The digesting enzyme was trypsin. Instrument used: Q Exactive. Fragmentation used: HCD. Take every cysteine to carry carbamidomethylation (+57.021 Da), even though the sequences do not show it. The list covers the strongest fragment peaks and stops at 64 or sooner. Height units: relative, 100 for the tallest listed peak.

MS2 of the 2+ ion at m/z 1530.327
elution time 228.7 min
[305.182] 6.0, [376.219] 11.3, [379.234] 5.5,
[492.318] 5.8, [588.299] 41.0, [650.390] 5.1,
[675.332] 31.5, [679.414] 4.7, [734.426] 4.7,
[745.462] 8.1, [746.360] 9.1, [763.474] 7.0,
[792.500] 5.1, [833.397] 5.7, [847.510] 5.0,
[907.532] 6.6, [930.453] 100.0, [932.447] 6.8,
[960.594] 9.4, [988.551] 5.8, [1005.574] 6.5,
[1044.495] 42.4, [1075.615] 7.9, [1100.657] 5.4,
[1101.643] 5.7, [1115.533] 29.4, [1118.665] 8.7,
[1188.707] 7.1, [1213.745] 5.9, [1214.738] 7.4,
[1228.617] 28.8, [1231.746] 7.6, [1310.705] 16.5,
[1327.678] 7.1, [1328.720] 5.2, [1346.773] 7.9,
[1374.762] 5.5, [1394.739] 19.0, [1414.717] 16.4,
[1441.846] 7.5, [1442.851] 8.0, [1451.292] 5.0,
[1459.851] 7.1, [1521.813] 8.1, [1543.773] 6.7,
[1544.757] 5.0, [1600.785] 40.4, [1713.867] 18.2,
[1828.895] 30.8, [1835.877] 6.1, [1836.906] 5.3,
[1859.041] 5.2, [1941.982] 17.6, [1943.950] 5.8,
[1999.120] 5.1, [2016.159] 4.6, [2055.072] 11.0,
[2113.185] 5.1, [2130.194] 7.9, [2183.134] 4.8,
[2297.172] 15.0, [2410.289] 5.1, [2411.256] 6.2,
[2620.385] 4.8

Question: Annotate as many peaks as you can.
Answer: 305.182: y3+, 376.219: y4+, 588.299: y6+, 675.332: y7+, 746.360: y8+, 833.397: y9+, 930.453: y10+, 1044.495: y11+, 1115.533: y12+, 1228.617: y13+, 1327.678: y14+, 1414.717: y15+, 1543.773: y16+, 1600.785: y17+, 1713.867: y18+, 1828.895: y19+, 1941.982: y20+, 2055.072: y21+, 2183.134: y22+, 2297.172: y23+, 2620.385: y26+, 1310.705: y26++, 1394.739: y28++, 1451.292: y29++, 650.390: b7+, 763.474: b8+, 1005.574: b10+, 1118.665: b11+, 1231.746: b12+, 1346.773: b13+, 1459.851: b14+, 2016.159: b20+, 2130.194: b21+, 745.462: b8-H2O+, 988.551: b10-NH3+, 1100.657: b11-H2O+, 1101.643: b11-NH3+, 1213.745: b12-H2O+, 1441.846: b14-H2O+, 1999.120: b20-NH3+, 1521.813: precursor-NH3++, 379.234: internal LPAP, 492.318: internal PAPLL, 679.414: internal PLLNQL, 1214.738: b12-H2O+ 13C, 1442.851: b14-H2O+ 13C

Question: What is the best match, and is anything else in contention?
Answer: {"GTLPAPLLNQLIDLGESVLANPSASPDASAK": "confident, 99%"}